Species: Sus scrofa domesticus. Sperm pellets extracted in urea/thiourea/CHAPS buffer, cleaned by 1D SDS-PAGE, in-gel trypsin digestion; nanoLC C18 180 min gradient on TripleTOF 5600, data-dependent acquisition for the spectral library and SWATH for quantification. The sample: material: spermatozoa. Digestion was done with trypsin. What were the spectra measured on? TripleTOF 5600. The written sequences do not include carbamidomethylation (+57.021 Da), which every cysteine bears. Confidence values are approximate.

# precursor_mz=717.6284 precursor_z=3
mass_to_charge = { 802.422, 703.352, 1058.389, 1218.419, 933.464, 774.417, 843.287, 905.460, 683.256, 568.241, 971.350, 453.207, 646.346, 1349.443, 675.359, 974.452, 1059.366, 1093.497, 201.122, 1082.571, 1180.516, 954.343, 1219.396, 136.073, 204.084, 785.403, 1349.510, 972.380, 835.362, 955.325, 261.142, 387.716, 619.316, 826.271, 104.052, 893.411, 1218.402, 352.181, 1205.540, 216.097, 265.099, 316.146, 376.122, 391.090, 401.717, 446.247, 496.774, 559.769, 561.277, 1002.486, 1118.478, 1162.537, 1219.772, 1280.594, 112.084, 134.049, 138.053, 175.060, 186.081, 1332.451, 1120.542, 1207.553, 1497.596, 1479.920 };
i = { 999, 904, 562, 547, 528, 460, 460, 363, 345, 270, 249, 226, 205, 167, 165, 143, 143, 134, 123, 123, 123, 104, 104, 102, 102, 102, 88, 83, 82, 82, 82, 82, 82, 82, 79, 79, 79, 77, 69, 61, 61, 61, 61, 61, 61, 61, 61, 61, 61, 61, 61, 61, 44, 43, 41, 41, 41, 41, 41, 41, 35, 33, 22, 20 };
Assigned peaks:
mz,ion
104.052,immonium M
136.073,immonium Y
216.097,internal SQ
352.181,b6^2+
391.090,internal CDD
401.717,b7^2+
453.207,y3
568.241,y4
675.359,a6
683.256,y5
703.352,b6
785.403,b7-17
802.422,b7
826.271,y6-17
843.287,y6
933.464,b8
954.343,y7-17
971.350,y7
1058.389,y8
1093.497,b9
1180.516,b10
1218.419,y9
1332.451,y10-17
1349.443,y10
Peptide candidates: {"RPYTQGVMCSQCDDYDR": "99%"}
Chemical formula: C86H131N27O32S3
Calculated monoisotopic mass: 2149.8616 Da
Precursor mass error: +0.8 ppm
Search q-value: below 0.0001
Protein: GLIPR1 like 2 (GLIPR1L2, I3LC58)
Species: Sus scrofa
Observed mass: 2149.863 Da
Residues whose order the peaks leave open: R1-G6, Y15-R17